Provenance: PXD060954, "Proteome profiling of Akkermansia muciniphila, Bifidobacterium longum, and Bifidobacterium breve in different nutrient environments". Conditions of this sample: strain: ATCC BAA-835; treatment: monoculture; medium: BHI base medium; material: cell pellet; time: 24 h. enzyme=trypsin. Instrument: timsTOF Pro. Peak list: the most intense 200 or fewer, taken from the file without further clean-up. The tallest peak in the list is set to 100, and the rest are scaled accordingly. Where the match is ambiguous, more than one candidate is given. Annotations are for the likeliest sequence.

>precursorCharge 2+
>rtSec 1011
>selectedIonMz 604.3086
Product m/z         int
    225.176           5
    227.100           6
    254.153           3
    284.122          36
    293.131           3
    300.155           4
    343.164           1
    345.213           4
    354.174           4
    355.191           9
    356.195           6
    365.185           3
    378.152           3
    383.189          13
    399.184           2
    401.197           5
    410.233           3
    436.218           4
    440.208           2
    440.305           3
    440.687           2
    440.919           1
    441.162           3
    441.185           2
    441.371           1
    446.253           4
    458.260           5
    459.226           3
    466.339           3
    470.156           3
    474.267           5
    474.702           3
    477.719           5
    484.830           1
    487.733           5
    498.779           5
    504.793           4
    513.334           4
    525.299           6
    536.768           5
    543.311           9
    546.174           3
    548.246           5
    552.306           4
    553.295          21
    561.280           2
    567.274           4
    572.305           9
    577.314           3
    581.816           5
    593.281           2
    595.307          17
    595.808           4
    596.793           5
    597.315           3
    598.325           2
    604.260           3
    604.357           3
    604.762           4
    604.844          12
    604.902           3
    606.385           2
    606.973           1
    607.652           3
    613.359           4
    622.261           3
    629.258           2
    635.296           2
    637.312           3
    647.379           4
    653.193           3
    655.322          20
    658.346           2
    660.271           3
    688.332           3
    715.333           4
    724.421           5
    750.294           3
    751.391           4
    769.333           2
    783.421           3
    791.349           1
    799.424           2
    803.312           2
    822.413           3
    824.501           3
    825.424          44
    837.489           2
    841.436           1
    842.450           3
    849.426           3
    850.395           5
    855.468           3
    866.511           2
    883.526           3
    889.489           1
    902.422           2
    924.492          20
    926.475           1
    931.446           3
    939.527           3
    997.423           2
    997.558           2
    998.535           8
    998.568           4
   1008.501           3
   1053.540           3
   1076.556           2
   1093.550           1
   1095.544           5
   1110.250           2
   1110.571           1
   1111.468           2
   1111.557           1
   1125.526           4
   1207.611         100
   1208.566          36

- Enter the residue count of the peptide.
  Number of residues: 11.

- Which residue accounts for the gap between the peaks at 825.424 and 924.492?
  Here the gap is 99.068, a match for valine (V) with its residue mass of 99.068.

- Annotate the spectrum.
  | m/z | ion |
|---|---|
| 655.322 | y5 |
| 825.424 | y7 +GI |
| 924.492 | y8 +V |
| 1053.540 | y9 +E |
| 284.122 | b3 +PGE |
| 383.189 | b4 +V |
| 440.208 | b5 +G |
| 553.295 | b6 +I |
| 637.312 | y5-H2O |
| 365.185 | b4-H2O |
| 525.299 | a6 |
| 595.307 | p-H2O(2+) |
| 1207.611 | p |
| 595.808 | p-H2O(2+) isotope |

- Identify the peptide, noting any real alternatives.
  * PGEVGISYVMR | confident, 98%